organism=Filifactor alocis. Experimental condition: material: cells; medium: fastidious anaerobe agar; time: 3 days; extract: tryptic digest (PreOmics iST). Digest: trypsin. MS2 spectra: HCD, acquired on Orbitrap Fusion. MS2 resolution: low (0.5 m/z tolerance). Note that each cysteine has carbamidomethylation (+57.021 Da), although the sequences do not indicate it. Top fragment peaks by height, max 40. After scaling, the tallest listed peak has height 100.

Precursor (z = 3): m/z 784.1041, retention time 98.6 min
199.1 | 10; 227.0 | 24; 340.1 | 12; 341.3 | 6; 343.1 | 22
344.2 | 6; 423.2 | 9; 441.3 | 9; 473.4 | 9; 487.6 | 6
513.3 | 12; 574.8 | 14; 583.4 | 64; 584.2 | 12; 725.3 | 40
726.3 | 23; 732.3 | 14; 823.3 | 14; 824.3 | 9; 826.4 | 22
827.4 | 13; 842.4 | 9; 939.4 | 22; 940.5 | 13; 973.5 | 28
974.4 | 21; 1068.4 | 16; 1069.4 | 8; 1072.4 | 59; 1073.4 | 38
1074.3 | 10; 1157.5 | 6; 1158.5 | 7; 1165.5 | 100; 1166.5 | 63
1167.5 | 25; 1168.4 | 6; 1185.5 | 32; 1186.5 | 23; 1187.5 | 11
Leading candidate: VKIDGLTDMVIPELTPDGLPVK (99%)
PTMs: none; Formula: C106H180N24O33S; Calculated monoisotopic mass: 2349.2865 Da; Share of listed intensity explained: 77%; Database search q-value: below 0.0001; Observed mass: 2349.290 Da; Stretches of unproven order: V1-D8, P16-D17, G18-L19, P20-K22
Ion assignments: 1165.5 = y11; 583.4 = y11(2+); 1166.5 = y11 isotope; 1072.4 = b10; 725.3 = y7; 1073.4 = b10 isotope; 1185.5 = b11; 973.5 = b9; 726.3 = y7 isotope; 1186.5 = b11 isotope; 939.4 = y9; 343.1 = y3; 826.4 = y8; 974.4 = b9 isotope; 1068.4 = y10; 574.8 = y11-NH3(2+) or y11-H2O(2+); 940.5 = y9 isotope; 827.4 = y8 isotope; 513.3 = y5; 842.4 = b8; 1069.4 = y10 isotope; 487.6 = b9(2+)